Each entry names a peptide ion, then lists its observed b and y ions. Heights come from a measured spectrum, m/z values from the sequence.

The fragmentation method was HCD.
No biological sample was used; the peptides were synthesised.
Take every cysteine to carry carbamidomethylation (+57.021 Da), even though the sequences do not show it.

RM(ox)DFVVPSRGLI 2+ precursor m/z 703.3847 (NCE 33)
mz[419.1707]=500 b3
mz[642.3933]=250 y6
mz[764.3760]=500 b6
mz[987.5986]=1000 y9

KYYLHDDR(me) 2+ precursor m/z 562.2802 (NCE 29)
mz[189.1346]=700 y1
mz[292.1656]=160 b2
mz[304.1616]=520 y2
mz[416.7010]=180 y6^2
mz[419.1885]=230 y3
mz[498.2327]=530 y7^2
mz[556.2474]=510 y4
mz[669.3315]=470 y5
mz[820.3988]=100 b6
mz[832.3948]=1000 y6
mz[935.4258]=260 b7
mz[995.4581]=590 y7

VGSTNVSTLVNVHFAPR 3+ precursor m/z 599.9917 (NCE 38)
mz[157.0972]=370 b2
mz[175.1190]=150 y1
mz[244.1292]=110 b3
mz[272.1717]=330 y2
mz[314.1717]=210 y5^2
mz[343.2088]=440 y3
mz[345.1768]=10 b4
mz[363.7059]=50 y6^2
mz[420.7274]=140 y7^2
mz[459.2198]=100 b5
mz[470.2616]=260 y8^2
mz[490.2773]=710 y4
mz[526.8036]=150 y9^2
mz[558.2882]=30 b6
mz[577.3275]=110 y10^2
mz[620.8435]=180 y11^2
mz[627.3362]=990 y5
mz[670.3777]=40 y12^2
mz[726.4045]=320 y6
mz[727.3992]=130 y13^2
mz[728.3832]=20 b14^2
mz[840.4475]=1000 y7
mz[939.5159]=660 y8
mz[1052.6000]=260 y9
mz[1153.6477]=200 y10
mz[1240.6797]=430 y11
mz[1339.7480]=40 y12